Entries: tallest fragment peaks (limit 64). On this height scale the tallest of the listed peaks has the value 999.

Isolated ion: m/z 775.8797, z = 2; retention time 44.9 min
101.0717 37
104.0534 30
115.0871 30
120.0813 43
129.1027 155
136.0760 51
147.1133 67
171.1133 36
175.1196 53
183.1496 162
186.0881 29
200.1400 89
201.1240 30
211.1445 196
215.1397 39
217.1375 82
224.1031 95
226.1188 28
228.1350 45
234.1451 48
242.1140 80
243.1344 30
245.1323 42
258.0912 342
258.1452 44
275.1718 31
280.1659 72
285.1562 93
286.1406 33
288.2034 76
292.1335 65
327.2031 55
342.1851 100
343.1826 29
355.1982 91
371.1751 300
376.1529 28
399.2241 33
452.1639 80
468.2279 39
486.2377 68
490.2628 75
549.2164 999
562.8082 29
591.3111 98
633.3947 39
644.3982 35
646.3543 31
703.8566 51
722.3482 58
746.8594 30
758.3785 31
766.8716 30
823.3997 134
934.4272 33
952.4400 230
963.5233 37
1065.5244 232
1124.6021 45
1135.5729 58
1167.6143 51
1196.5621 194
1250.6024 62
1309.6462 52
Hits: {"GSPLMIETMTSQQK": 0.99}
PTMs: none; Molecular formula: C64H111N17O23S2; Precursor mass error: -2.0 ppm; Explained intensity: 36%; Cleavages seen: 11 of 13; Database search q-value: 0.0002; Observed mass: 1549.745 Da
Matched peaks: immonium Q 101.0717, immonium M 104.0534, y1-H2O 129.1027, y1 147.1133, b3-H2O 224.1031, b3 242.1140, y2-NH3 258.1452, y2 275.1718, a4 327.2031, internal PLM 342.1851, b4 355.1982, b5-H2O 468.2279, b5 486.2377, y4 490.2628, y5 591.3111, y12 2+ 703.8566, y6 722.3482, p-H2O 2+ 766.8716, y7 823.3997, y8-H2O 934.4272, y8 952.4400, y9 1065.5244, y10 1196.5621, y11 1309.6462

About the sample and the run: The origin of the sample is Actinia fragacea. Recorded for this sample: extract: SDT buffer protein extract, trypsin digest. Enzymatic digestion was performed using trypsin. Measured on Q Exactive HF (HCD).